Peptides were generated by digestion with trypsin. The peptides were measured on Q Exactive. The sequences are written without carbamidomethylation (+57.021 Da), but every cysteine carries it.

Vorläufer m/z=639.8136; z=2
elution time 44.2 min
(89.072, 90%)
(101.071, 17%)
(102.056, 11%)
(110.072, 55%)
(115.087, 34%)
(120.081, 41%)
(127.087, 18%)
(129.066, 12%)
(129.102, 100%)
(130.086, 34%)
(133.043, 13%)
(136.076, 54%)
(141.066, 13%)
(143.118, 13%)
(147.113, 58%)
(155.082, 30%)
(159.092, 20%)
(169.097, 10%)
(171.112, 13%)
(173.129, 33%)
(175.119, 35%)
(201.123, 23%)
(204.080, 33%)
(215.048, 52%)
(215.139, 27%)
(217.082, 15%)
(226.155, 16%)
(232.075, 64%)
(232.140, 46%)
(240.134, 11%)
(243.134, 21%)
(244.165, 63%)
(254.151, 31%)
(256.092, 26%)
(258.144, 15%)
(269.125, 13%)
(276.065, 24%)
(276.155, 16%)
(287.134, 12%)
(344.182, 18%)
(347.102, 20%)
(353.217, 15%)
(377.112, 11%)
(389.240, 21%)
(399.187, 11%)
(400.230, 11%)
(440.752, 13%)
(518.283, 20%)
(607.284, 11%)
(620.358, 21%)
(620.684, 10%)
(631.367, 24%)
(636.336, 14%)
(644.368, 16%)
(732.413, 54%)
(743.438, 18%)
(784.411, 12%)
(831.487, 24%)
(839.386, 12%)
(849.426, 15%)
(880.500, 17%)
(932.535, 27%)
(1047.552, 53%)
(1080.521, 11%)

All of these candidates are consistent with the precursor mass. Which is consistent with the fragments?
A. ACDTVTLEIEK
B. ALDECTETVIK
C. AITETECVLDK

Pick A, ACDTVTLEIEK. How many b and y ions match? 11 for A, 1 for B and 1 for C.

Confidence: very strong
Peak identities: 102.056 [Imm-E], 129.102 [y(1)-H2O], 130.086 [y(1)-NH3], 133.043 [Imm-C(cam)], 147.113 [y(1)], 204.080 [a(2)], 232.075 [b(2)], 258.144 [y(2)-H2O], 276.155 [y(2)], 344.182 [internal TLE], 347.102 [b(3)], 377.112 [internal CDT], 389.240 [y(3)], 518.283 [y(4)], 631.367 [y(5)], 732.413 [y(6)], 831.487 [y(7)], 932.535 [y(8)], 1047.552 [y(9)]